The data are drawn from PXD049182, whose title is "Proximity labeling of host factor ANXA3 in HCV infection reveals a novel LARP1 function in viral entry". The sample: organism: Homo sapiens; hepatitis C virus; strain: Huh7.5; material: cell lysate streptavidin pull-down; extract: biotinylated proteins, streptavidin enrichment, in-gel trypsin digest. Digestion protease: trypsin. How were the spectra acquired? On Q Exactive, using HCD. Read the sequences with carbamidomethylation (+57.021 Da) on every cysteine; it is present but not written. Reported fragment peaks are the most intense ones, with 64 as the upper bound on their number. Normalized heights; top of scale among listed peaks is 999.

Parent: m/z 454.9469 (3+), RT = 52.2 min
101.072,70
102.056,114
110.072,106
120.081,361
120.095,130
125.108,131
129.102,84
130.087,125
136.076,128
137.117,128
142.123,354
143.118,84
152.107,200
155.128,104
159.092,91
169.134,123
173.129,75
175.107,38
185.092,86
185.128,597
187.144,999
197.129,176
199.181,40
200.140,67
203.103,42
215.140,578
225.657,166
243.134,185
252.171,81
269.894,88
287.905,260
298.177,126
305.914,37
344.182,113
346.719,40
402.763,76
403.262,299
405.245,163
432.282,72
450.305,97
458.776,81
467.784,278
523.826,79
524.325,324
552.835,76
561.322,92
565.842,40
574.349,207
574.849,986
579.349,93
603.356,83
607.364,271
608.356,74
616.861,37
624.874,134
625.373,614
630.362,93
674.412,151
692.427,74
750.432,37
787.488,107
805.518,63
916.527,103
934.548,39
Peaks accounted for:
* 185.128 = y1 +R[+10.0083]
* 450.305 = y3 +VR[+10.0083]
* 225.657 = y3^2+
* 579.349 = y4 +E
* 692.427 = y5 +L
* 346.719 = y5^2+
* 805.518 = y6 +L
* 403.262 = y6^2+
* 467.784 = y7^2+ +E
* 524.325 = y8^2+ +L
* 574.849 = y9^2+ +T
* 625.373 = y10^2+ +T
* 215.140 = b2 +LT
* 458.776 = y7-18^2+
* 565.842 = y9-18^2+
* 616.861 = y10-17^2+
* 197.129 = b2-18
* 298.177 = b3-18
* 187.144 = a2
* 175.107 = internal TT-28
* 185.092 = internal TT-18
* 203.103 = internal TT
* 243.134 = internal LE
* 344.182 = internal TLE
* 102.056 = immonium E
Suggested sequence: LTTLELLEVR[+10.0083]R[+10.0083] 99%
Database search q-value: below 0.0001
Source protein: Spectrin beta chain, non-erythrocytic 1 (SPTBN1, Q01082)
Neutral mass: 1361.819 Da